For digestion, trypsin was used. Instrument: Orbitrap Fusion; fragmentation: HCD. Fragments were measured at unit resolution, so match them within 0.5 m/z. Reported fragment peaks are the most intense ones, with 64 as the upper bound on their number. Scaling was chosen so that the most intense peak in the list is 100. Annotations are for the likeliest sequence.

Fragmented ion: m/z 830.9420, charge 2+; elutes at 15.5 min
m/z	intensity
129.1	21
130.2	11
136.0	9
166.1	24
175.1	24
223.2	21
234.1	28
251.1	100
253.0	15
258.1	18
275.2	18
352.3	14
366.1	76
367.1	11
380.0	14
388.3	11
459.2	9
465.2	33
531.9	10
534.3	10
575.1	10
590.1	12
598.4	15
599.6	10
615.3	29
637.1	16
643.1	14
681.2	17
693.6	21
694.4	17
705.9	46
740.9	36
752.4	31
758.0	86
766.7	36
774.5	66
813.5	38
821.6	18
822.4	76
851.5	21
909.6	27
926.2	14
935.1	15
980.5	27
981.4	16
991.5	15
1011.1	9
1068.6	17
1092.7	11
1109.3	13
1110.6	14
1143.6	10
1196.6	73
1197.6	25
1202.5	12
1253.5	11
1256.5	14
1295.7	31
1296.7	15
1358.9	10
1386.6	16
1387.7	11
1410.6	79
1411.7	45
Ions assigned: 275.2 -> y2, 388.3 -> y3, 459.2 -> y4, 615.3 -> y5, 752.4 -> y6, 851.5 -> y7, 980.5 -> y8, 1196.6 -> y10, 1295.7 -> y11, 1410.6 -> y12, 705.9 -> y12²⁺, 774.5 -> y13²⁺, 251.1 -> b2, 366.1 -> b3, 465.2 -> b4, 681.2 -> b6, 1202.5 -> b10, 1386.6 -> b12, 758.0 -> b13²⁺, 129.1 -> y1-H2O, 258.1 -> y2-NH3, 534.3 -> b5-H2O, 1256.5 -> b11-NH3, 223.2 -> a2, 367.1 -> b3+i, 981.4 -> y8+i, 1197.6 -> y10+i, 1296.7 -> y11+i, 1387.7 -> b12+i, 1411.7 -> y12+i
Matches:
* LHDVSEEVHRALQK (confidence 99%)
Molecular formula: C71H117N23O23
Bond coverage: 12 of 13
Observed mass: 1659.869 Da